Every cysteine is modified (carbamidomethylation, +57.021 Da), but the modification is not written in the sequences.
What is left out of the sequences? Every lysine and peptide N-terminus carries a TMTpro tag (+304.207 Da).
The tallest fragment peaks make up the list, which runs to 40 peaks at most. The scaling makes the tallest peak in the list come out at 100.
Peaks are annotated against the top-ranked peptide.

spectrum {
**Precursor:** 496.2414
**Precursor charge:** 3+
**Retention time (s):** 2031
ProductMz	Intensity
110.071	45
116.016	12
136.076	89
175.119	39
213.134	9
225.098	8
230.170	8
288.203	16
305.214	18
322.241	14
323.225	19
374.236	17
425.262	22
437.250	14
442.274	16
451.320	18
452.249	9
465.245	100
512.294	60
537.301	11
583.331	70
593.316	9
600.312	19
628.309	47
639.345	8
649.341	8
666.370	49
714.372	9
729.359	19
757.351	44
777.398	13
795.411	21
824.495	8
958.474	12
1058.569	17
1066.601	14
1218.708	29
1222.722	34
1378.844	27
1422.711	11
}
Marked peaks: 110.071 -> imm(H), 136.076 -> imm(Y), 175.119 -> y1+, 213.134 -> y3++, 225.098 -> int(SH), 288.203 -> y2+, 305.214 -> intact tag, 425.262 -> y3+, 437.250 -> a1+, 465.245 -> b1+, 512.294 -> y4+, 583.331 -> y5+, 600.312 -> a2+, 628.309 -> b2+, 666.370 -> y6-CH4SO+, 729.359 -> a3+, 757.351 -> b3+, 795.411 -> y7-CH4SO+, 958.474 -> y8-CH4SO+
Putative peptide: CYEM[Oxidation]ASHLR, probability 99%
Precursor mass error: -0.4 ppm
Intensity explained: 69%
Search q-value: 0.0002
Species: Rattus norvegicus
Order not shown by the fragments: none

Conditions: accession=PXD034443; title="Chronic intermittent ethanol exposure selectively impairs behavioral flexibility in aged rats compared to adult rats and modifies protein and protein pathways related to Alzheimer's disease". Sample source (organism): Rattus norvegicus. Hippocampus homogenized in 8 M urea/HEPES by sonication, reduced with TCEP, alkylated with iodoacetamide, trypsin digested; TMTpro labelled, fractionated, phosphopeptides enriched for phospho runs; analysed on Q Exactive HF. Sample conditions: material: hippocampus; time: aged (70 weeks old at start); tmt mix: ethanol gavage and water gavage rats; fraction: 23. Proteolysis was carried out with trypsin. The data come from Q Exactive HF.